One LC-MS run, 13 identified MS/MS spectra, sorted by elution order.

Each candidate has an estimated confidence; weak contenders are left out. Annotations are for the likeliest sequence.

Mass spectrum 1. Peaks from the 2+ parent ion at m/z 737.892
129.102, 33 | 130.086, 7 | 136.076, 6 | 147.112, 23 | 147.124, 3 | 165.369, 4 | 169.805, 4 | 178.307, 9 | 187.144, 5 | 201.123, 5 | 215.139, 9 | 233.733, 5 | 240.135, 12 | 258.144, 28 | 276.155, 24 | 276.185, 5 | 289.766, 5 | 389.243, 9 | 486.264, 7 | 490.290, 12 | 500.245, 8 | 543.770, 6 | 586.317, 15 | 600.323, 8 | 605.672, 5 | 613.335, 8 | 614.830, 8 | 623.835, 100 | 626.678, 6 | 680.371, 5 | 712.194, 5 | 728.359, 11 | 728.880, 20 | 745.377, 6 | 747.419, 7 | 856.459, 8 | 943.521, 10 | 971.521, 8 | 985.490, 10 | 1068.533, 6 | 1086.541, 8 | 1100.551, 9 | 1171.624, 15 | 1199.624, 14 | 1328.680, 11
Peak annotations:
147.11 → y1
276.16 → y2
389.24 → y3
490.29 → y4
747.42 → y6
623.84 → y10^2
613.34 → b5
728.36 → b6
856.46 → b7
985.49 → b8
1086.54 → b9
543.77 → b9^2
1199.62 → b10
600.32 → b10^2
1328.68 → b11
129.10 → y1-H2O
130.09 → y1-NH3
258.14 → y2-H2O
614.83 → y10-H2O^2
1068.53 → b9-H2O
201.12 → a2
1171.62 → a10
728.88 → p-H2O^2
187.14 → int TL-CO
215.14 → int TL
500.25 → int DLRD
Peptide: LDLRDDKETLEK, probability 99%
Share of listed intensity explained: 76% | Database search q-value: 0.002 | Residues whose order the peaks leave open: L1-D2, L3-D5

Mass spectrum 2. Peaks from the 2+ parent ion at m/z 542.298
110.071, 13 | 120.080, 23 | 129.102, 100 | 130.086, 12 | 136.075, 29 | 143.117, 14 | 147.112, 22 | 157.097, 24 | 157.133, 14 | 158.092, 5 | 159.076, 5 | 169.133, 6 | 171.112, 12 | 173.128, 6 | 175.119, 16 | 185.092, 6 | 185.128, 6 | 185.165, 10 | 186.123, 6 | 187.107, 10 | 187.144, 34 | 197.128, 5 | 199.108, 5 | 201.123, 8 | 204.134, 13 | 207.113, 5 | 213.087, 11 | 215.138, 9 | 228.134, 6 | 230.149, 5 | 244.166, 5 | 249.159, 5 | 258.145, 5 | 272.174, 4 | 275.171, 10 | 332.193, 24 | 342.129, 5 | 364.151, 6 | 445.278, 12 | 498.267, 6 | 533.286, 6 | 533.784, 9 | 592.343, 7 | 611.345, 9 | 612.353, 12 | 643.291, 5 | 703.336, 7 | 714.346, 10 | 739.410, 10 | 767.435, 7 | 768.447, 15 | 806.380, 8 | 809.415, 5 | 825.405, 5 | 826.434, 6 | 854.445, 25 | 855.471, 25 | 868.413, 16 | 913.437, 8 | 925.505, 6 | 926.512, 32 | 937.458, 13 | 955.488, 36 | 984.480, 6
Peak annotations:
147.11 → y1
204.13 → y2
275.17 → y3
332.19 → y4
445.28 → y5
592.34 → y6
739.41 → y7
854.45 → y8
955.49 → y9
230.15 → b2
809.42 → b7
129.10 → y1-H2O
130.09 → y1-NH3
186.12 → y2-H2O
187.11 → y2-NH3
258.15 → y3-NH3
533.29 → p-H2O^2
533.78 → p-NH3^2
364.15 → int TDF
120.08 → imm(F)
Peptide: KTDFFIGAGK, probability 99%
Share of listed intensity explained: 43% | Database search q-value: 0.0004 | Residues whose order the peaks leave open: none

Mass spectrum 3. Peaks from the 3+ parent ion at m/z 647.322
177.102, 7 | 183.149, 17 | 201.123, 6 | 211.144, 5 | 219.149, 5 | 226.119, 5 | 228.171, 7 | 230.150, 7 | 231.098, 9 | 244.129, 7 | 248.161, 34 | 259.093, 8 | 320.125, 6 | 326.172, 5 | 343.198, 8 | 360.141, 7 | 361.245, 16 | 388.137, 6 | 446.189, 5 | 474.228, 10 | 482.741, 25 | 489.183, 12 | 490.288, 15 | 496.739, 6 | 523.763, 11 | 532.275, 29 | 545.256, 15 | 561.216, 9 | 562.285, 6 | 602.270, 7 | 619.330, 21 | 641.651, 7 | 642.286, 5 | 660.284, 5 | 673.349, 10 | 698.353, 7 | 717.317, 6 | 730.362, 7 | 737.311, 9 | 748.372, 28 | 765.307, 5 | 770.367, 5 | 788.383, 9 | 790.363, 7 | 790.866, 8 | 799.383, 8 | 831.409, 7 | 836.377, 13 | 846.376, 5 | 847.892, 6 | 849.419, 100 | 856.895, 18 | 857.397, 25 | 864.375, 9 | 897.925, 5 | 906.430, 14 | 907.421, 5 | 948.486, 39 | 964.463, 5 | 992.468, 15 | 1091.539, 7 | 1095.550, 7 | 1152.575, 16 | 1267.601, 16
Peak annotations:
248.16 → y2
361.25 → y3
490.29 → y4
619.33 → y5
748.37 → y6
849.42 → y7
948.49 → y8
1095.55 → y9
1152.58 → y10
1267.60 → y11
698.35 → y12^2
799.38 → y14^2
856.90 → y15^2
906.43 → y16^2
228.17 → b2
343.20 → b3
545.26 → b5
673.35 → b6
788.38 → b7
992.47 → b9
496.74 → b9^2
1091.54 → b10
790.36 → b14^2
230.15 → y2-H2O
730.36 → y6-H2O
831.41 → y7-H2O
790.87 → y14-NH3^2
847.89 → y15-H2O^2
897.93 → y16-NH3^2
211.14 → b2-NH3
326.17 → b3-NH3
770.37 → b7-H2O
717.32 → b13-NH3^2
641.65 → p-NH3^3
201.12 → int VT
231.10 → int TE
244.13 → int DK
259.09 → int EE
320.13 → int DGF
360.14 → int TEE
388.14 → int EEE
446.19 → int DSDK
489.18 → int TEEE
857.40 → y15^2 iso1
Peptide: KVDSDKDGFVTEEELTK, probability 99%
Share of listed intensity explained: 75% | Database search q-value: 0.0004 | Residues whose order the peaks leave open: S4-D5, T16-K17

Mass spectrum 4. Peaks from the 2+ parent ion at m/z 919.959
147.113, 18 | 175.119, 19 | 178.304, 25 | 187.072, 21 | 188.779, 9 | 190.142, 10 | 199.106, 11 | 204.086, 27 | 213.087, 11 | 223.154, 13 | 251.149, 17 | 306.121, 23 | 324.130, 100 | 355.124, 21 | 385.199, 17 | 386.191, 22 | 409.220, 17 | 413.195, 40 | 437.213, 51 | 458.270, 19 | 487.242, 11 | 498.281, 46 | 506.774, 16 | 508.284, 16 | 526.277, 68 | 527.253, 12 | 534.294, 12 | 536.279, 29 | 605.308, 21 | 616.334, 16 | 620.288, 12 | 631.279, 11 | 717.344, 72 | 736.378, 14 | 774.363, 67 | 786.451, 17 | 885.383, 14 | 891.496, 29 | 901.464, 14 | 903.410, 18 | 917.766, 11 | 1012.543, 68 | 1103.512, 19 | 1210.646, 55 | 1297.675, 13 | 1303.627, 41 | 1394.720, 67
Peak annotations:
147.11 → y1
620.29 → y6
717.34 → y7
774.36 → y8
903.41 → y9
1103.51 → y11
1303.63 → y13
187.07 → b2
324.13 → b3
437.21 → b4
536.28 → b5
885.38 → y9-H2O
306.12 → b3-H2O
605.31 → b6-H2O
409.22 → a4
508.28 → a5
Peptide: GEHLVSLTVEGPPSSDSK, probability 99%
Share of listed intensity explained: 42% | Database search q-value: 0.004 | Residues whose order the peaks leave open: G1-E2, S6-L7, T8-V9, P13-S17

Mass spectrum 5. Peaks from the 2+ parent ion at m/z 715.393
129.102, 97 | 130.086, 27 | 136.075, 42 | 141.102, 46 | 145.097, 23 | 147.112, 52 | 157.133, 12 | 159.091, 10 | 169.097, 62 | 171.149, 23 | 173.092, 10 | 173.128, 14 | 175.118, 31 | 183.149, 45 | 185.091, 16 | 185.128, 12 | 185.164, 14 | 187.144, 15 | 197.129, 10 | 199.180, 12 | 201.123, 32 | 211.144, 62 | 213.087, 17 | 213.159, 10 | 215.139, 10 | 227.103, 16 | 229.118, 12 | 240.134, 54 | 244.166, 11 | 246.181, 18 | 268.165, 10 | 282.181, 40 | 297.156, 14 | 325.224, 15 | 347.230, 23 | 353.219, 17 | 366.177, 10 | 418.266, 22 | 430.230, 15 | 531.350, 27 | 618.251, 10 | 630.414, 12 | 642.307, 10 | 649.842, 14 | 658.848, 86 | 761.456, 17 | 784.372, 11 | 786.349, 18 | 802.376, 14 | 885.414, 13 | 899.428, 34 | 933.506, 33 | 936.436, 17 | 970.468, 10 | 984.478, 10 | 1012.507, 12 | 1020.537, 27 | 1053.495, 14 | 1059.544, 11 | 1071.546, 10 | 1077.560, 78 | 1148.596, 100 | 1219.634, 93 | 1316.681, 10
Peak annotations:
147.11 → y1
246.18 → y2
347.23 → y3
418.27 → y4
531.35 → y5
630.41 → y6
761.46 → y7
933.51 → y9
1020.54 → y10
1077.56 → y11
1148.60 → y12
1219.63 → y13
1316.68 → y14
658.85 → y14^2
211.14 → b2
282.18 → b3
353.22 → b4
899.43 → b10
1012.51 → b11
129.10 → y1-H2O
130.09 → y1-NH3
430.23 → y8-NH3^2
1059.54 → y11-H2O
649.84 → y14-H2O^2
183.15 → a2
325.22 → a4
141.10 → int PA-CO
145.10 → int AT-CO
157.13 → int LA-CO
169.10 → int PA
173.09 → int AT
173.13 → int TV-CO
185.13 → int LA
185.16 → int VL-CO
201.12 → int TV
213.16 → int VL
240.13 → int PAA
297.16 → int PAAG
Peptide: LPAAGSGDMVLATVK, probability 99%
Share of listed intensity explained: 77% | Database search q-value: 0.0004 | Residues whose order the peaks leave open: G7-D8

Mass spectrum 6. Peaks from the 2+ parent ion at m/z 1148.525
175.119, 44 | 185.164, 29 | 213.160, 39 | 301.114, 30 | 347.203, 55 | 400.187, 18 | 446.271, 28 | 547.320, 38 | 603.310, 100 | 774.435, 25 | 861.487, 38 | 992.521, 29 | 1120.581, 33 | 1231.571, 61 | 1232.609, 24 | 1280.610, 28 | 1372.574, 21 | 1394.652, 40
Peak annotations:
175.12 → y1
347.20 → y3
446.27 → y4
547.32 → y5
861.49 → y8
992.52 → y9
1120.58 → y10
1280.61 → y11
1394.65 → y12
213.16 → b2
185.16 → a2
Peptide: LVEAEDNMNC(+57.02)QMSNITVTAR, probability 99%
Share of listed intensity explained: 59% | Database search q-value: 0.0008 | Residues whose order the peaks leave open: L1-V2, E3-M8, S13-I15, T18-A19

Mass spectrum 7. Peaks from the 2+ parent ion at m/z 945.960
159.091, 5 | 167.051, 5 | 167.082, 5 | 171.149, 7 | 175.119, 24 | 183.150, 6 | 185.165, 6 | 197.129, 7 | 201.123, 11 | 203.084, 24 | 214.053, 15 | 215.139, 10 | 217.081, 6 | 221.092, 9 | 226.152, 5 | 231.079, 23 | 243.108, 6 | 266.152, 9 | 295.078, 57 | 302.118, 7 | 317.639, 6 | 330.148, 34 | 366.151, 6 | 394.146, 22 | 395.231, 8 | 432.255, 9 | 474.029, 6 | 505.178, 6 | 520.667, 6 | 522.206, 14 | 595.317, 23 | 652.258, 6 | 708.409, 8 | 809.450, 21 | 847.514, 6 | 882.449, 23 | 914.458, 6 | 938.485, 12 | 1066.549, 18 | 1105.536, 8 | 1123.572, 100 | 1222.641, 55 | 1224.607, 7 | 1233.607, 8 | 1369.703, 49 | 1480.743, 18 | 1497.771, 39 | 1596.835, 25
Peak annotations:
175.12 → y1
432.26 → y4
595.32 → y5
708.41 → y6
809.45 → y7
938.49 → y8
1066.55 → y9
1123.57 → y10
1222.64 → y11
1369.70 → y12
1497.77 → y13
1596.84 → y14
295.08 → b2
394.15 → b3
522.21 → b4
1480.74 → y13-NH3
231.08 → b2-CH4SO
330.15 → b3-CH4SO
505.18 → b4-NH3
366.15 → a3
197.13 → int TI-H2O
215.14 → int TI
Peptide: M(+15.99)M(+15.99)VQFVGQETIYSGLR, probability 99%
Share of listed intensity explained: 73% | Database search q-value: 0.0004 | Residues whose order the peaks leave open: S13-L15

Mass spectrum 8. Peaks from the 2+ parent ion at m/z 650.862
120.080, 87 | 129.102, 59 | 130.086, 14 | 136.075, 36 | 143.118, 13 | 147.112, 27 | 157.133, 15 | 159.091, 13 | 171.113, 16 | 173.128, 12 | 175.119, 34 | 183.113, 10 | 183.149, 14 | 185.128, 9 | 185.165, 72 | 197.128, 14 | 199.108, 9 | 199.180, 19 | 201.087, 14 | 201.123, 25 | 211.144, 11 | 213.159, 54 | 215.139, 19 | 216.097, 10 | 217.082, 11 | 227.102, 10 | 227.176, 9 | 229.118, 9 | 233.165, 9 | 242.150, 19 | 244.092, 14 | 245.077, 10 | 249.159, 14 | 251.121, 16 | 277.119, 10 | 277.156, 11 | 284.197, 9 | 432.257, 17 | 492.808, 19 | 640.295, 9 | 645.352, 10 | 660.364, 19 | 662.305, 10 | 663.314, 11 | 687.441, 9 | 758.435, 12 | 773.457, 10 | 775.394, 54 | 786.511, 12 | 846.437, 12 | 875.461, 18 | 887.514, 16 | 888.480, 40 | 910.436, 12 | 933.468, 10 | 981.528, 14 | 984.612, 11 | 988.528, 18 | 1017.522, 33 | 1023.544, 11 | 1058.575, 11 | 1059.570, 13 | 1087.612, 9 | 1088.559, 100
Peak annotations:
175.12 → y1
432.26 → y4
660.36 → y6
775.39 → y7
888.48 → y8
1017.52 → y9
1088.56 → y10
213.16 → b2
284.20 → b3
185.17 → a2
Peptide: IVAEIDEVLGSR, probability 99%
Share of listed intensity explained: 34% | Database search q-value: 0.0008 | Residues whose order the peaks leave open: I1-V2, E7-V8, L9-S11

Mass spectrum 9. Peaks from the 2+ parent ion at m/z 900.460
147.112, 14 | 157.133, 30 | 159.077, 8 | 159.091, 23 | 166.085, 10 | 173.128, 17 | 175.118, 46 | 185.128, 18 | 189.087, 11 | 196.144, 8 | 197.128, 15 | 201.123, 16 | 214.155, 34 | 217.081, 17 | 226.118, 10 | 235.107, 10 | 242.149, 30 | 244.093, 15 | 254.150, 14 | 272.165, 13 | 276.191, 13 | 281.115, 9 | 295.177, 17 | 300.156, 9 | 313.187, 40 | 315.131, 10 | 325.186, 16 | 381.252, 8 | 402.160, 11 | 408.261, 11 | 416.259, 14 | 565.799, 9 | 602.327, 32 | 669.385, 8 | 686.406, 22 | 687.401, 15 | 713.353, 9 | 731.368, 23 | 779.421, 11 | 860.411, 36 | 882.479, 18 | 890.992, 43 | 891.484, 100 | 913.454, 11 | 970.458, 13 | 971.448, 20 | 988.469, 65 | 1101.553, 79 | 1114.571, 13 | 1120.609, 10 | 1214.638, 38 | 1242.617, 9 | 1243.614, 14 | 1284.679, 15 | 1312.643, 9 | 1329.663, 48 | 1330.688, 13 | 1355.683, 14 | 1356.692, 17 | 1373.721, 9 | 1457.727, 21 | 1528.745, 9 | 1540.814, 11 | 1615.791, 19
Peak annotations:
175.12 → y1
416.26 → y3
602.33 → y5
731.37 → y6
860.41 → y7
988.47 → y8
1101.55 → y9
1214.64 → y10
1329.66 → y11
1457.73 → y12
1528.75 → y13
1615.79 → y14
185.13 → b2
272.17 → b3
713.35 → y6-H2O
970.46 → y8-H2O
971.45 → y8-NH3
1312.64 → y11-NH3
254.15 → b3-H2O
325.19 → b4-H2O
157.13 → a2
159.08 → int SA
173.13 → int IS-CO
201.12 → int IS
214.16 → int LQ-CO
242.15 → int LQ
244.09 → int QD
300.16 → int GEL
315.13 → int AQD
402.16 → int SAQD
Peptide: AISAQDLLQEEGELQR, probability 99%
Share of listed intensity explained: 56% | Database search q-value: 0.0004 | Residues whose order the peaks leave open: A1-I2, G12-E13, L14-Q15

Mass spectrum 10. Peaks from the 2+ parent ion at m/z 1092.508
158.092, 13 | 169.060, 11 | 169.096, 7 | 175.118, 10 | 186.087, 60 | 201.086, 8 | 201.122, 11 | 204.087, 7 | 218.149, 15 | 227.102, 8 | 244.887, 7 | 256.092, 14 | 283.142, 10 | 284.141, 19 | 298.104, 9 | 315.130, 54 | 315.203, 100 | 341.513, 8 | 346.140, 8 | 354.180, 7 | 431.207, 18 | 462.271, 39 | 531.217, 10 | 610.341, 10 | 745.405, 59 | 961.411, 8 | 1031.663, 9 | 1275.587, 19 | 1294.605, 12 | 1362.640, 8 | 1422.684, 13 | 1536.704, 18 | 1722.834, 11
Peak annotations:
218.15 → y2
315.20 → y3
462.27 → y4
745.41 → y6
1275.59 → y11
1422.68 → y12
1536.70 → y13
1722.83 → y15
186.09 → b2
315.13 → b3
201.12 → y2-NH3
169.06 → b2-NH3
298.10 → b3-NH3
531.22 → b5-H2O
158.09 → a2
169.10 → int PA
201.09 → int AE
227.10 → int EP
284.14 → int PW
431.21 → int PWF
Peptide: NAEFSVNFGSQEEPWFPAK, probability 99%
Share of listed intensity explained: 81% | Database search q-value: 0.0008 | Residues whose order the peaks leave open: N1-A2, S5-V6, G9-E13, P14-W15, A18-K19

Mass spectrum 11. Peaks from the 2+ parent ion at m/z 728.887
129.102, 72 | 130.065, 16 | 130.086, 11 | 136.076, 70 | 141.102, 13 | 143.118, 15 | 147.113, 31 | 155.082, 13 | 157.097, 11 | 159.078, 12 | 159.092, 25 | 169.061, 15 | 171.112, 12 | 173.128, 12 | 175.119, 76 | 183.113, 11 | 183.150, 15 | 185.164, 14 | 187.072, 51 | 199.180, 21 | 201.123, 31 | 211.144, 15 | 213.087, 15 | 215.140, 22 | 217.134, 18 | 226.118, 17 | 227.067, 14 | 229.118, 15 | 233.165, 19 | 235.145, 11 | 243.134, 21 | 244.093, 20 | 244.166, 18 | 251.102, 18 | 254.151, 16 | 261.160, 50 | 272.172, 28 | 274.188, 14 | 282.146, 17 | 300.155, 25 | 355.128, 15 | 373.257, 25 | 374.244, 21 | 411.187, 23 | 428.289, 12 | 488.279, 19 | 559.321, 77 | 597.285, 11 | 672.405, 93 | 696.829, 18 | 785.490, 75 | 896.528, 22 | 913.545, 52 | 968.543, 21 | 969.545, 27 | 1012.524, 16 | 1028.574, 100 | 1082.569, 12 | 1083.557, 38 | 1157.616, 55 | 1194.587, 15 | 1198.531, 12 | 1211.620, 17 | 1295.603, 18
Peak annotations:
175.12 → y1
274.19 → y2
373.26 → y3
488.28 → y4
559.32 → y5
672.41 → y6
785.49 → y7
913.55 → y8
1028.57 → y9
1157.62 → y10
187.07 → b2
300.16 → b3
896.53 → y8-NH3
169.06 → b2-H2O
282.15 → b3-H2O
411.19 → b4-H2O
159.08 → a2
143.12 → int GL-CO
171.11 → int GL
215.14 → int LE-CO
243.13 → int LE
244.09 → int DQ
Peptide: EGLEDQLLADVVR, probability 99%
Share of listed intensity explained: 49% | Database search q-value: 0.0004 | Residues whose order the peaks leave open: E1-G2

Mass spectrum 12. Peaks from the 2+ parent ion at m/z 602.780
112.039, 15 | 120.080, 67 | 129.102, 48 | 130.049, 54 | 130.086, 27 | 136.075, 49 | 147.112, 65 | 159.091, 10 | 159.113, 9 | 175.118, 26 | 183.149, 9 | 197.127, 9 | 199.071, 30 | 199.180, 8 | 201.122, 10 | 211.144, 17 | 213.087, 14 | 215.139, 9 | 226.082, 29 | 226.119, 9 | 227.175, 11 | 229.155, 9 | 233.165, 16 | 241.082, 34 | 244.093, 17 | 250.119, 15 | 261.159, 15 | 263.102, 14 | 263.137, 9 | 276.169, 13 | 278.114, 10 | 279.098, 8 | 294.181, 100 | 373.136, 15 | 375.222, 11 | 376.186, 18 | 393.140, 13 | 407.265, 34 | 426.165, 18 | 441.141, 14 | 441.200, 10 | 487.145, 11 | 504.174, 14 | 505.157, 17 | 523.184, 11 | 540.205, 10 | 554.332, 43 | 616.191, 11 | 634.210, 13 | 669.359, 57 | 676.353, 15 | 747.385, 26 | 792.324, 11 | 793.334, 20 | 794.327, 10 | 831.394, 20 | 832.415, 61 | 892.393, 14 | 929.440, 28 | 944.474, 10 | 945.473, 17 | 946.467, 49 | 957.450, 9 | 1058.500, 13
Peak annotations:
147.11 → y1
294.18 → y2
407.27 → y3
554.33 → y4
669.36 → y5
832.42 → y6
946.47 → y7
130.05 → b1
373.14 → b3
129.10 → y1-H2O
130.09 → y1-NH3
276.17 → y2-H2O
929.44 → y7-NH3
241.08 → b2-H2O
226.08 → int EN-H2O
233.17 → int FL-CO
244.09 → int EN
250.12 → int NY-CO
261.16 → int FL
263.10 → int DF
278.11 → int NY
279.10 → int YD
376.19 → int DFL
393.14 → int NYD
426.17 → int YDF
540.21 → int NYDF
120.08 → imm(F)
136.08 → imm(Y)
Peptide: (+42.01)-SENYDFLFK, probability 99%
Share of listed intensity explained: 66% | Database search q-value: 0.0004 | Residues whose order the peaks leave open: none

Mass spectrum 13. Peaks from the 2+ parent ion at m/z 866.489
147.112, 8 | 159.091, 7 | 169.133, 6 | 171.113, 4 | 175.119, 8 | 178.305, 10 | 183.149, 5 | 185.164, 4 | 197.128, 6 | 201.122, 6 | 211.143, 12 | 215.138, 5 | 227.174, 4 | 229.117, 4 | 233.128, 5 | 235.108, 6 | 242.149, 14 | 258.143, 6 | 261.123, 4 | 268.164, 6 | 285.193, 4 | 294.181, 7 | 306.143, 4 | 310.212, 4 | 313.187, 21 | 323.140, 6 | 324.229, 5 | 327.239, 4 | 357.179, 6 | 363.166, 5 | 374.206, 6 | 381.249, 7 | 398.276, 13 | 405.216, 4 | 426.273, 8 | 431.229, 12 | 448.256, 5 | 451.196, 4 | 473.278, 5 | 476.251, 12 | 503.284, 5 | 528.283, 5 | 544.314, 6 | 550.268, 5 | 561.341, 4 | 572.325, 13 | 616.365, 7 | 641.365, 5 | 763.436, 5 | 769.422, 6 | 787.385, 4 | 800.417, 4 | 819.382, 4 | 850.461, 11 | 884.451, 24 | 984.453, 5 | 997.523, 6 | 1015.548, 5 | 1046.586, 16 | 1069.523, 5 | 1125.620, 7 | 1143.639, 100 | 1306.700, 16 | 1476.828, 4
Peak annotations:
147.11 → y1
503.28 → y4
616.37 → y5
763.44 → y6
850.46 → y7
1046.59 → y9
1143.64 → y10
572.33 → y10^2
1306.70 → y11
1476.83 → y13
313.19 → b4
426.27 → b5
1125.62 → y10-H2O
285.19 → a4
398.28 → a5
169.13 → int PV-CO
171.11 → int LG
197.13 → int PV
201.12 → int DL-CO
229.12 → int DL
233.13 → int YP-CO
235.11 → int SF
242.15 → int LQ
261.12 → int YP
294.18 → int PPV
357.18 → int LQD
374.21 → int LYP
431.23 → int GLYP
476.25 → int SFLQ
528.28 → int PPVSF
544.31 → int PVSFL
641.37 → int PPVSFL
Peptide: AALGLYPPVSFLQDLK, probability 99%
Share of listed intensity explained: 65% | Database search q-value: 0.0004 | Residues whose order the peaks leave open: A1-L3, P8-V9, Q13-L15

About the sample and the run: Digestion protease: trypsin. The instrument in this experiment was Orbitrap Fusion Lumos.